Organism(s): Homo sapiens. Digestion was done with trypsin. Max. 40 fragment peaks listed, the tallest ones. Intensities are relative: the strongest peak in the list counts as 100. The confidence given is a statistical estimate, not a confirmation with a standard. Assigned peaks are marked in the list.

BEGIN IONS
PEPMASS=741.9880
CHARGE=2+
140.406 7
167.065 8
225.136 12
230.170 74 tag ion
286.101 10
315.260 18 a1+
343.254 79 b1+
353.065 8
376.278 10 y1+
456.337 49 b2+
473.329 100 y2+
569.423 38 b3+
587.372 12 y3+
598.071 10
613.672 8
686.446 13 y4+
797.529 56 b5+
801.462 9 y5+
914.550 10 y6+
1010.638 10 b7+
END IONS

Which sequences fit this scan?
(tmt)-LILLDVNPK(tmt)
How sure: very strong, 99%

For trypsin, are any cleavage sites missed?
No.